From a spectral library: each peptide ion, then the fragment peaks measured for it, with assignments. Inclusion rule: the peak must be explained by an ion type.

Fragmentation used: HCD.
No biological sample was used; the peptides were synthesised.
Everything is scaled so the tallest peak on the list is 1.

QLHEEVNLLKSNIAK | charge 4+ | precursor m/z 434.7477
129.1023, 0.070 y(1)-H2O
147.1129, 0.050 y(1)
199.1805, 0.147 LL-CO internal
201.1237, 0.026 y(2)-NH3
218.1500, 0.030 y(2)
227.1754, 0.127 LL internal
296.1966, 0.031 y(8)+++
310.1437, 0.021 b(5)-H2O++
330.7047, 0.037 y(6)++
378.7363, 0.027 y(7)-NH3++
387.2477, 0.145 y(7)++
430.2453, 1.000 precursor-H2O++++
430.4951, 0.934 precursor-NH3++++
443.7892, 0.145 y(8)++
492.2978, 0.085 y(9)-NH3++
498.9462, 0.051 y(13)+++
500.8110, 0.281 y(9)++
532.3085, 0.089 y(5)
536.6414, 0.061 y(14)+++
620.2661, 0.111 b(5)-NH3
637.2889, 0.025 b(5)
643.3773, 0.363 y(6)-NH3
660.4041, 0.065 y(6)
679.3923, 0.026 y(12)++
703.3804, 0.022 b(12)++
719.3369, 0.039 b(6)-NH3
756.4620, 0.034 y(7)-NH3
833.3785, 0.052 b(7)-NH3
Certainty: high, 99%

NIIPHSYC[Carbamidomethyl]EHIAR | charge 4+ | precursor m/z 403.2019
110.0711, 0.788 imm(H)
133.0424, 0.081 imm(C(cam))
136.0754, 0.117 imm(Y)
175.1185, 0.264 y(1)
200.1392, 0.396 a(2)
246.1555, 0.366 y(2)
248.6528, 0.198 y(4)++
359.2383, 0.409 y(3)
391.5127, 1.000 y(9)+++
393.1889, 0.288 y(6)++
417.8585, 0.225 b(10)+++
423.8632, 0.913 y(10)+++
474.7216, 0.161 y(7)++
496.2998, 0.352 y(4)
509.2314, 0.103 y(8)-H2O++
518.2355, 0.683 y(8)++
577.7581, 0.215 y(9)-H2O++
586.7643, 0.464 y(9)++
625.3423, 0.202 y(5)
635.2938, 0.083 y(10)++
785.3702, 0.325 y(6)
948.4346, 0.157 y(7)
1035.4635, 0.361 y(8)
Certainty: high, 99%

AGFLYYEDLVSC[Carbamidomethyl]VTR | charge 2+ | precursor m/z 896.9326
120.0809, 0.179 imm(F)
136.0756, 0.028 imm(Y)
175.1190, 0.077 y(1)
233.1646, 0.028 FL-CO internal
249.1598, 0.028 LY-CO internal
261.1594, 0.028 FL internal
276.1341, 0.706 b(3)
276.1660, 0.147 y(2)
277.1547, 0.029 LY internal
299.1392, 0.021 YY-CO internal
318.1802, 0.051 GFL internal
327.1339, 0.021 YY internal
361.2231, 0.315 a(4)
375.2352, 0.082 y(3)
389.2181, 0.400 b(4)
481.2439, 0.044 GFLY internal
524.2864, 0.278 a(5)
535.2659, 0.198 y(4)
552.2816, 0.369 b(5)
571.2036, 0.028 YYED internal
622.2974, 0.907 y(5)
687.3495, 0.083 a(6)
702.8265, 0.043 y(11)++
715.3444, 0.189 b(6)
721.3656, 0.433 y(6)
759.3707, 0.052 y(12)++
816.3887, 0.038 a(7)
832.9050, 0.023 y(13)++
834.4501, 0.217 y(7)
844.3852, 0.084 b(7)
887.9232, 0.053 precursor-H2O++
888.4288, 0.067 precursor-H2O++ isotope
941.4067, 0.030 b(8)-H2O
949.4766, 0.404 y(8)
959.4143, 0.092 b(8)
1044.5057, 0.026 a(9)
1054.4829, 0.031 b(9)-H2O
1060.5054, 0.033 y(9)-H2O
1072.4978, 0.129 b(9)
1078.5193, 0.615 y(9)
1171.5656, 0.128 b(10)
1223.5674, 0.024 y(10)-H2O
1241.5825, 1.000 y(10)
1258.6012, 0.023 b(11)
1386.6322, 0.024 y(11)-H2O
1387.6343, 0.025 y(11)-H2O isotope
1404.6462, 0.624 y(11)
Certainty: high, 99%

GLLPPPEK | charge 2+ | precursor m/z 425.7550
143.1178, 0.170 a(2)
147.1127, 0.012 y(1)
171.1127, 0.225 b(2)
183.1491, 0.024 LP-CO internal
195.1125, 0.013 PP internal
211.1439, 0.035 LP internal
284.1602, 0.189 y(5)++
284.1964, 0.118 b(3)
340.7022, 0.125 y(6)++
373.2080, 0.054 y(3)
416.7506, 0.011 precursor-H2O++
421.2070, 0.015 PPPE internal
452.2510, 0.010 y(4)-H2O
470.2604, 0.201 y(4)
549.3028, 0.025 y(5)-H2O
567.3130, 1.000 y(5)
680.3969, 0.125 y(6)
Certainty: high, 99%